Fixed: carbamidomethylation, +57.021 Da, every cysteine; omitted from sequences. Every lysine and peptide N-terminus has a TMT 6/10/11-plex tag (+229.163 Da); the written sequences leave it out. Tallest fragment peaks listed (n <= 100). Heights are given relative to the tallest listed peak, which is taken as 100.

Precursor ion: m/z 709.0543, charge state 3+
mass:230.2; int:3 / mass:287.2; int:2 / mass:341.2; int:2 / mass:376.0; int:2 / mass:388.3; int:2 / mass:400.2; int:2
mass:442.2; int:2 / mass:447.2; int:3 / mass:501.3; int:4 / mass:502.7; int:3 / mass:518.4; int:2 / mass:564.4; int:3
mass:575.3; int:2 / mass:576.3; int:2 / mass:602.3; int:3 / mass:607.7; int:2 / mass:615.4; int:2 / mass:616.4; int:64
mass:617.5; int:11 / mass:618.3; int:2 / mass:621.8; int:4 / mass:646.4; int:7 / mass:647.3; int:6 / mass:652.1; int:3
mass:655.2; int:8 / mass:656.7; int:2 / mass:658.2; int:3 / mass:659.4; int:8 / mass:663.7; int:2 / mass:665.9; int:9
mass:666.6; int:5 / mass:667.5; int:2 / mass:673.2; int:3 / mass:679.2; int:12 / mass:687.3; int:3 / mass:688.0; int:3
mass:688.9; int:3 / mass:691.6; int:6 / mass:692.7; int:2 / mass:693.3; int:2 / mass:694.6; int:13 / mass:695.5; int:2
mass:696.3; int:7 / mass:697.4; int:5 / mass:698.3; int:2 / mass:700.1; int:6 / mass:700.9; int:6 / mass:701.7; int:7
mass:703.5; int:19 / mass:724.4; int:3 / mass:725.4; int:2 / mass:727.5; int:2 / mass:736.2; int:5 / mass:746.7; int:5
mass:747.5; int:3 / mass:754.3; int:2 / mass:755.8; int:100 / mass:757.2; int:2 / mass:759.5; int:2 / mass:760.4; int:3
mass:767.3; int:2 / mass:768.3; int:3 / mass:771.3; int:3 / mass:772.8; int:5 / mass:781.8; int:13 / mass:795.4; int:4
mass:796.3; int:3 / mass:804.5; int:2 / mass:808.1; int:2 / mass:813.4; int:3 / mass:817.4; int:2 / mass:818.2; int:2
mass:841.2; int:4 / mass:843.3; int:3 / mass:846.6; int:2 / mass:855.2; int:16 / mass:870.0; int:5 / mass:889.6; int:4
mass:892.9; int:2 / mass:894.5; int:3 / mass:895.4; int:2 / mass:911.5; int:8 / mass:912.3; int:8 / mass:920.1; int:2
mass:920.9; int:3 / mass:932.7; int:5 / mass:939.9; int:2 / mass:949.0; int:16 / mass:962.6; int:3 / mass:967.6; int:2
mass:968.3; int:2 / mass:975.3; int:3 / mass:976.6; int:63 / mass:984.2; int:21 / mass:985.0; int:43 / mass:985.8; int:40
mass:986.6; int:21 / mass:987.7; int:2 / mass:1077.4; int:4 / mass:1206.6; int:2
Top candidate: GTLDSNGKVACFLER
Probability correct: 99%
Modified residues: only the fixed ones; Chemical formula: C86[13C]8H155N23[15N]2O28S; Monoisotopic mass: 2124.1403 Da; Cleavages seen: 9 of 14; Taxon: Saccharomyces cerevisiae
Identified fragments: 564.4 = y4 | 724.4 = y5 | 795.4 = y6 | 894.5 = y7 | 655.2 = y9++ | 755.8 = y11++ | 920.1 = y14++ | 501.3 = b3 | 665.9 = b9++ | 781.8 = b11++ | 855.2 = b12++ | 616.4 = b4 or b8++ | 725.4 = y5 isotope | 895.4 = y7 isotope

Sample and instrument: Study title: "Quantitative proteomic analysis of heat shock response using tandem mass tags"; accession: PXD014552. The sample was prepared from Saccharomyces cerevisiae. Sample conditions: run type: fraction series; method: TMT 2-plex, multinotch SPS-MS3, Orbitrap Fusion; fraction: super-fraction 8. Fragment masses are of low resolution, good to about 0.5 m/z.